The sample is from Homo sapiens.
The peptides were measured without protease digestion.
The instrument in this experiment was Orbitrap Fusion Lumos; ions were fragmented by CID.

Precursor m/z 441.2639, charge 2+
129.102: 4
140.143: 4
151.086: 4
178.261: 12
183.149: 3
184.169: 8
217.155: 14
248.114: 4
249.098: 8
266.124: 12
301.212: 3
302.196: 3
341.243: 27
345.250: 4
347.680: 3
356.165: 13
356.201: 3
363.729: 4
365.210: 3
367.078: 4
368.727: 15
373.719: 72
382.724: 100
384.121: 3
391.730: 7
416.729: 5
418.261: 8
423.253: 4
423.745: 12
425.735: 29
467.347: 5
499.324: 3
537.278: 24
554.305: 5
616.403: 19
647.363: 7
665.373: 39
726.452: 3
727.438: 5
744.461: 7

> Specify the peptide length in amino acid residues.
It contains 8 residues.

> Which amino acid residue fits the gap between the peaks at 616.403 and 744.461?
The difference is 128.058, which corresponds to glutamine (Q), residue mass 128.059.

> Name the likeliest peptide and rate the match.
HQTGLKVV - 99%

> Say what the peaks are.
b(7)++ (382.72); b(7)-H2O++ (373.72); b(6) (665.37); b(5) (537.28); y(6) (616.40); y(2) (217.16); b(2) (266.12); b(2)-NH3 (249.10); y(7) (744.46); b(6)-H2O (647.36); y(7)-NH3 (727.44); y(3) (345.25); b(2)-H2O (248.11); y(7)-H2O++ (363.73); y(7)-H2O (726.45)

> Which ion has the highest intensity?
Peak m/z 382.724 -> b(7)++: the first 7 residues (HQTGLKV), charge 2+.